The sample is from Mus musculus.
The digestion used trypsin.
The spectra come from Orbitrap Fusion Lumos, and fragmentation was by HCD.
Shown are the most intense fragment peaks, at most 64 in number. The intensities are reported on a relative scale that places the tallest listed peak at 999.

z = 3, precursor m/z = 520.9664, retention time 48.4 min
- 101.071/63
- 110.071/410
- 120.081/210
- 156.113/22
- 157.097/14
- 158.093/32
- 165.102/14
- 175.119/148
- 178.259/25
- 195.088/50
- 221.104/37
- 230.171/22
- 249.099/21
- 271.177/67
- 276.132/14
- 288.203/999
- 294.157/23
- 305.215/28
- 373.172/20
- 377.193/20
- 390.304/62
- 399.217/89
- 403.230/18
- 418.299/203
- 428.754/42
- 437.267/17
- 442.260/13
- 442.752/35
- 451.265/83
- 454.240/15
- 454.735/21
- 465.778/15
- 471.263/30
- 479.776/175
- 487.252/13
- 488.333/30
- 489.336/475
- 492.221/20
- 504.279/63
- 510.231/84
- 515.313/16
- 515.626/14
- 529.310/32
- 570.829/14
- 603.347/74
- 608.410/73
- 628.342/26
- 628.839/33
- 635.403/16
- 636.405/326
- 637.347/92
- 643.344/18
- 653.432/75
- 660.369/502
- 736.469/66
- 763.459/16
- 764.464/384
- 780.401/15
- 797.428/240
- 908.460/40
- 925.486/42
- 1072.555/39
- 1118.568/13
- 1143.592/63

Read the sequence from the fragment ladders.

Precursor neutral mass is 1559.877 Da (m/z 520.9664, charge state 3+).

y series | from C-terminus | start H2O + H+ (19.018):
y1 175.119: +156.101 = R
y2 288.203: +113.084 = L/I
y3 403.230: +115.027 = D
y4 504.279: +101.049 = T
y5 603.347: +99.068 = V
y6 660.369: +57.022 = G
y7 797.428: +137.059 = H
y8 925.486: +128.058 = Q
y9 1072.555: +147.069 = F
y10 1143.592: +71.037 = A
Intact peptide (MH+) less the final y ion: 417.29 = L/I with the terminal +304.21

b series, reading in from the N-terminus, initial value a proton (1.007):
b1 418.299: +417.292 = L/I with the terminal +304.21
b2 489.336: +71.037 = A
b3 636.405: +147.069 = F
b4 764.464: +128.059 = Q

This spectrum was matched to [TMTpro]-IAFQHGVTDLR, which has a computed mass of 1559.874 Da. The mass differences alone cannot distinguish L from I.

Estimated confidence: 99%
Peak labels:
| m/z | ion |
|---|---|
| 288.20 | y2 |
| 660.37 | y6 |
| 489.34 | b2 |
| 110.07 | imm H |
| 764.46 | b4 |
| 636.41 | b3 |
| 797.43 | y7 |
| 120.08 | imm F |
| 418.30 | b1 |
| 479.78 | b6++ |
| 175.12 | y1 |
| 637.35 | b9++ |
| 399.22 | y7++ |
| 451.27 | b5++ |
| 603.35 | y5 |
| 608.41 | a3 |
| 271.18 | y2-NH3 |
| 736.47 | a4 |
| 101.07 | imm Q |
| 1143.59 | y10 |
| 504.28 | y4 |
| 390.30 | a1 |
| 195.09 | internal-HG |
| 925.49 | y8 |
| 908.46 | y8-NH3 |
| 1072.56 | y9 |
| 442.75 | b5-NH3++ |
| 628.84 | b9-NH3++ |
| 158.09 | y1-NH3 |
| 529.31 | b7++ |
| 471.26 | b6-NH3++ |
| 305.22 | tag ion |
| 628.34 | b9-H2O++ |
| 294.16 | internal-HGV |
| 454.74 | y8-NH3++ |
| 373.17 | internal-GVTD |
| 643.34 | y6-NH3 |
| 403.23 | y3 |
| 454.24 | y8-H2O++ |
| 780.40 | y7-NH3 |
| 570.83 | b8-H2O++ |
| 157.10 | internal-GV |
| 487.25 | y4-NH3 |
| 442.26 | b5-H2O++ |